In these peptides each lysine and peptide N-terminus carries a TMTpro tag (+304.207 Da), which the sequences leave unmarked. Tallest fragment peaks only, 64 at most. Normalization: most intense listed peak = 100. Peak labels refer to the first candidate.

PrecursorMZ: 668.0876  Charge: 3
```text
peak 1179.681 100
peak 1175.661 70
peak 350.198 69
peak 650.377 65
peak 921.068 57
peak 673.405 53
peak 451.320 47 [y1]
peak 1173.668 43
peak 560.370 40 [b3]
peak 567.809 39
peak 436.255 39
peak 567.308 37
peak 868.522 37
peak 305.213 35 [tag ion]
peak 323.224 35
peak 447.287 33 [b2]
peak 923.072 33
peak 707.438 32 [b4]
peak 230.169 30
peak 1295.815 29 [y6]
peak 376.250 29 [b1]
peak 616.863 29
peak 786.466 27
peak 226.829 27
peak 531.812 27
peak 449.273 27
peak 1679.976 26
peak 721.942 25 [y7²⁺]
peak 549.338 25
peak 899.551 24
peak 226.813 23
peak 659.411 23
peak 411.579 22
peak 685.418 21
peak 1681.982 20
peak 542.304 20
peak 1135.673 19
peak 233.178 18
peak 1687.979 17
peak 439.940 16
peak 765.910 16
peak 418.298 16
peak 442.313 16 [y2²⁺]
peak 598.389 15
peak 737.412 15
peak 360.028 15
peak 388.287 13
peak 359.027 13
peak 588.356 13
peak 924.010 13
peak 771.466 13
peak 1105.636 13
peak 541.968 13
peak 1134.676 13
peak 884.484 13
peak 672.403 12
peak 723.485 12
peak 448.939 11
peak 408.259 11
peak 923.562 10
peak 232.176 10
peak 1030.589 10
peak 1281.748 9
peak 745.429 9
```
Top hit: AAIFPLSDKK [99%]
Modified residues: only the fixed ones
Share of listed intensity explained: 17%
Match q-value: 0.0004
Protein: Cell division protein FtsK (ftsK, Q6MRN4)
Location: 216-225
Species: Bdellovibrio bacteriovorus
Observed mass: 2001.241 Da

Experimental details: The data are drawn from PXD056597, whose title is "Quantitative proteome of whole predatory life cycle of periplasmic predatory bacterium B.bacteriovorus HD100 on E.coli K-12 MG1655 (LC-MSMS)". The origin of the sample is Bdellovibrio bacteriovorus HD100. Sample conditions: strain: HD100 and K-12 MG1655; material: cell pellet; genotype: wild type; medium: Ca/HEPES buffer. The peptides result from digestion with trypsin. The experiment used Orbitrap Fusion Lumos as its mass spectrometer.